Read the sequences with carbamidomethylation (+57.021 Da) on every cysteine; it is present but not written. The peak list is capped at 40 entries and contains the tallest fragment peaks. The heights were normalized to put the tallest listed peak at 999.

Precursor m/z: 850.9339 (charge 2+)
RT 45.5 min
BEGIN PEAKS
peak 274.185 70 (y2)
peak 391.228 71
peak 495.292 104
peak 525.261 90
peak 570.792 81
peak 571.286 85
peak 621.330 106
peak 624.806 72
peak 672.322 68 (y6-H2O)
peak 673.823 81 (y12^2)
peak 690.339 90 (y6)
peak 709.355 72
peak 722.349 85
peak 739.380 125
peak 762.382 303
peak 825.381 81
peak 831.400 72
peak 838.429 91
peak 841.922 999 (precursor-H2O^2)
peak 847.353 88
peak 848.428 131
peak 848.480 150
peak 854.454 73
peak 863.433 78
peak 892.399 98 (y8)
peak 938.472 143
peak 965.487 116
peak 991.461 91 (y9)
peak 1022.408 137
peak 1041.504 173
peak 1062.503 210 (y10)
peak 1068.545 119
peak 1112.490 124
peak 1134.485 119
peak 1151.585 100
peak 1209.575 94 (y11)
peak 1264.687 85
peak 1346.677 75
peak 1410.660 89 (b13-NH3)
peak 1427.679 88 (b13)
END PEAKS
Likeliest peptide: QLLHFAVSDVSDDVR (confident, 99%)
Chemical formula: C74H117N21O25 | Precursor error: +0.2 ppm | Explained intensity: 39% | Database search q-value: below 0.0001 | Measured neutral mass: 1699.853 Da | Order not fixed by the main ion series: Q1-L3, S8-D9, V10-D13, V14-R15

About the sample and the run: Sample: Arabidopsis thaliana. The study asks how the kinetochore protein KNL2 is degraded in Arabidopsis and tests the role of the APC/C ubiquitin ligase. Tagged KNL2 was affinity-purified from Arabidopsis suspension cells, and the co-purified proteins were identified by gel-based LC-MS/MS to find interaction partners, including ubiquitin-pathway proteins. Protease: trypsin. Spectrometer: maXis.